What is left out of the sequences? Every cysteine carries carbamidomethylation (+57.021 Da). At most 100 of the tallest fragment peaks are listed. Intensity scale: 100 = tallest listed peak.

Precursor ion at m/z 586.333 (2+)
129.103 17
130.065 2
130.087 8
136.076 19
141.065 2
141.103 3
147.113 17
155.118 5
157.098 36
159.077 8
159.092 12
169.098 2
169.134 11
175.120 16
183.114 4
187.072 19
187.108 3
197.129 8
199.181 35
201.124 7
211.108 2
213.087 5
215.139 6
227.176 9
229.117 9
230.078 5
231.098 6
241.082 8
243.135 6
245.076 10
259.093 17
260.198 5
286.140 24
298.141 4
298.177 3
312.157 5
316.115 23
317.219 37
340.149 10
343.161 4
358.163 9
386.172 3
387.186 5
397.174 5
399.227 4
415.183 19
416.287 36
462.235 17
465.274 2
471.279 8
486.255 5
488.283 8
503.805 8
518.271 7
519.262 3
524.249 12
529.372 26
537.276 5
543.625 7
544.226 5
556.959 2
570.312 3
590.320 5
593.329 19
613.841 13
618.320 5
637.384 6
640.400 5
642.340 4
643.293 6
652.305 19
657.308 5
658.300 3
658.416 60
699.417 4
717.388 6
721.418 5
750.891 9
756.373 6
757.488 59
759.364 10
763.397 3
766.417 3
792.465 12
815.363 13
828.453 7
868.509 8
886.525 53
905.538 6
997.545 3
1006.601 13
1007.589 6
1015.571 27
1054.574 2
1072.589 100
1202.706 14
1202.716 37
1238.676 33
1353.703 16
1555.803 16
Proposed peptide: DAT[+27.9949]IDVIGVLK
How sure: 0.40
Precursor neutral mass: 1170.651 Da
Marked peaks: {"129.103": "y1-H2O", "130.087": "y1-NH3", "147.113": "y1", "159.077": "a2", "187.072": "b2", "260.198": "y2", "316.115": "b3", "416.287": "y4", "529.372": "y5", "544.226": "b5", "643.293": "b6", "756.373": "b7"}

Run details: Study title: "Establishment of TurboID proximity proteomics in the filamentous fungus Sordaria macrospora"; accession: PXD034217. The specimen is from Sordaria macrospora. Conditions of this sample: material: mycelium; medium: Sordaria Westergaard's medium with 50 nM biotin and 40 mg/L arginine; time: 4 days growth; treatment: biotin boost 10 µM, 30 min; extract: biotin affinity purification (Strep-Tactin). The proteins were cleaved with trypsin. Mass spectrometer: Q Exactive HF. Fragment m/z values are singly charged equivalents where a charge could be assigned, and as recorded otherwise.